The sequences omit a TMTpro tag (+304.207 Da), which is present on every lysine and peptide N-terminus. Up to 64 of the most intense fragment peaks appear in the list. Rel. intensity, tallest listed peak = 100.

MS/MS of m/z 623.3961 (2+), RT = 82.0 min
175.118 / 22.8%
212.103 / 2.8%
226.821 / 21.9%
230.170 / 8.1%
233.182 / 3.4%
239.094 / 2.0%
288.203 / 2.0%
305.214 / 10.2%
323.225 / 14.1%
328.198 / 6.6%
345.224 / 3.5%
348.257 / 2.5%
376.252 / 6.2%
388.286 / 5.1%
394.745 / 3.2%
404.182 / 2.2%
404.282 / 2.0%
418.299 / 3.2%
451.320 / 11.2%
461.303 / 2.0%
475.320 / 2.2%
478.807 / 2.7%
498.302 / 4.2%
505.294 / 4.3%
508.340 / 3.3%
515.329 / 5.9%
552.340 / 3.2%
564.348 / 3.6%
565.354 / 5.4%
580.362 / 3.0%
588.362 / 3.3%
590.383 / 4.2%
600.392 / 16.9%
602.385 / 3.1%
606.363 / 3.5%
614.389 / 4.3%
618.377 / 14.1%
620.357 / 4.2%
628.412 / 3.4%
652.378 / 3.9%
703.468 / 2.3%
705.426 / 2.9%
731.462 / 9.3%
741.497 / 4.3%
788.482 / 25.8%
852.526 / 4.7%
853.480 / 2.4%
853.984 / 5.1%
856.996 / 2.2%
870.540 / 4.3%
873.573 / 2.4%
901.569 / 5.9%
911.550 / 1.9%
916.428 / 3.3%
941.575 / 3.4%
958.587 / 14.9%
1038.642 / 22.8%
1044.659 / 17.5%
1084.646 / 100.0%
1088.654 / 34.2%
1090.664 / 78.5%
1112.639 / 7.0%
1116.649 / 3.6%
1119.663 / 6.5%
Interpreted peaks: 788.482 = b5 | 175.118 = y1 | 958.587 = b7 | 618.377 = b3 | 305.214 = cleaved tag | 731.462 = b4 | 328.198 = y3-17 | 376.252 = b1 | 515.329 = y5 | 901.569 = b6 | 852.526 = y8-18 | 614.389 = parent-18^2+ | 870.540 = y8 | 505.294 = b2 | 741.497 = y7 | 590.383 = a3 | 498.302 = y5-17 | 345.224 = y3 | 628.412 = y6 | 348.257 = a1 | 873.573 = a6 | 703.468 = a4 | 288.203 = y2
Leading candidate: AT[Formyl]LLGLGLR
Estimated confidence: strong, 90%
Mods: formylation on T2; Formula: C50[13C]7H101N13[15N]2O15; Precursor error: -0.1 ppm; Intensity explained: 28%; Cleavages seen: 8 of 8; Residues whose order the peaks leave open: none

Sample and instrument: Cleaved with trypsin. Measured on Orbitrap Fusion Lumos.